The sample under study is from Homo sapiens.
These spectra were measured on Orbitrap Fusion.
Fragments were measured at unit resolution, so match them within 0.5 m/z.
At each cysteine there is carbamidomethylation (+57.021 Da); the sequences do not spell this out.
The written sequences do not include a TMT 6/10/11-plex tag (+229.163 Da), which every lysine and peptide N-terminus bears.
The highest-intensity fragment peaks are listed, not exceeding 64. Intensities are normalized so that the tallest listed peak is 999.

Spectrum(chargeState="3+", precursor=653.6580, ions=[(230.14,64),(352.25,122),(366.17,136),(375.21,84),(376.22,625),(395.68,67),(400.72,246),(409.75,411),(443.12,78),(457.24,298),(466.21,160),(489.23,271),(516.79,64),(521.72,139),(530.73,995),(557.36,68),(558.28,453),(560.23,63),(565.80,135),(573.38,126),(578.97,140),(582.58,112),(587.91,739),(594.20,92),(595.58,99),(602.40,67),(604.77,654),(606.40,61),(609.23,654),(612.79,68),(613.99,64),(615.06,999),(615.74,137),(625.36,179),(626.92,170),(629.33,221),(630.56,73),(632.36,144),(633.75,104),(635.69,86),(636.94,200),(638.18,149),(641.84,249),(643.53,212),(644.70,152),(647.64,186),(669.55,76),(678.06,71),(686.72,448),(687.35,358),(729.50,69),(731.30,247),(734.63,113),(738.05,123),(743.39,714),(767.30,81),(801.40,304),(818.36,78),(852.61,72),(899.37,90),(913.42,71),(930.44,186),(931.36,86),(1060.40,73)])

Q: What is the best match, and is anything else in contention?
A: YNSHSLENES[+79.9663]IK
P(correct): 0.99

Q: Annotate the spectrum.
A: b4^2+ (366.17), y1 (376.22), b5^2+ (409.75), b6-H2O^2+ (457.24), b6^2+ (466.21), y2 or b2-H2O (489.23), b7-H2O^2+ (521.72), b7^2+ (530.73), y3-H3PO4 (558.28), y8-H3PO4^2+ (565.80), b8-H2O^2+ (578.97), b8^2+ (587.91), b3 (594.20), y8^2+ (615.06), p-H2O^3+ (647.64), y10-H3PO4^2+ (678.06), b10-H3PO4^2+ (686.72), b4 (731.30), b11-H3PO4^2+ (743.39), y4-H2O (767.30), y5-H3PO4 (801.40), b5 (818.36), y5 (899.37), b6-H2O (913.42), y6-H3PO4 (930.44), b7 (1060.40)

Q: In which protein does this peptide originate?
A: Myotubularin (MTM1, Q13496), residues 9 to 20.

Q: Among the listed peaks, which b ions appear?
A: b3, b4, b5, b6, b7 and b8.

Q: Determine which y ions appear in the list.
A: y1, y5 and y8.